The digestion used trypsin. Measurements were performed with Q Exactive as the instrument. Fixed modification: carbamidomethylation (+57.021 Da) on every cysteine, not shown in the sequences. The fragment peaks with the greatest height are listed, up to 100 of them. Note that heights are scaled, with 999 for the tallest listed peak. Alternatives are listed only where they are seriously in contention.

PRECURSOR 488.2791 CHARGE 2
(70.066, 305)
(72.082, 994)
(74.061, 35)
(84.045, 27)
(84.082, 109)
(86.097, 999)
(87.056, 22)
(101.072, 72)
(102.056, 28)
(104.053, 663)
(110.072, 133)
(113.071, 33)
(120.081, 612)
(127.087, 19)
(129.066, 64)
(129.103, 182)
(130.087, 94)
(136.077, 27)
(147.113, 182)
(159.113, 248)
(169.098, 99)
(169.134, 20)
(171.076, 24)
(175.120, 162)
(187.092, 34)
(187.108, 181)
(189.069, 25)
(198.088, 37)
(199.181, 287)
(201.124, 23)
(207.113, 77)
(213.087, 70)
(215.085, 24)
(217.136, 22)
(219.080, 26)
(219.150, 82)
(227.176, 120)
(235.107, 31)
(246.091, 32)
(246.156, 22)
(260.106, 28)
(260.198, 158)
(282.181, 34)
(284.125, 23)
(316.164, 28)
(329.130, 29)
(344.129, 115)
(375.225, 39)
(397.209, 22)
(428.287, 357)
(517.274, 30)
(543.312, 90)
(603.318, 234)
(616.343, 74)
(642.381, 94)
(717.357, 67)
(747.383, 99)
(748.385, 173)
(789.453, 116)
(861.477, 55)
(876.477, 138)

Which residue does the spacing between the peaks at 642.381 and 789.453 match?
Between the peaks lies a gap of 147.072, matching phenylalanine (F), for which the residue mass is 147.068.

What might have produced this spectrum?
VSFVDPAIK, probability 99%

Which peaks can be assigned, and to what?
ion	m/z
imm. P	70.066
imm. V	72.082
imm. K-NH3	84.082
imm. L/I	86.097
imm. F	120.081
y1-H2O	129.103
y1-NH3	130.087
y1	147.113
a2	159.113
b2-H2O	169.098
b2	187.108
int SF-CO	207.113
int DP	213.087
int SF	235.107
y2	260.198
int PAI	282.181
int DPA	284.125
b3-H2O	316.164
int DPAI	397.209
y4	428.287
y5	543.312
y6	642.381
y7	789.453
y8	876.477

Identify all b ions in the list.
b2.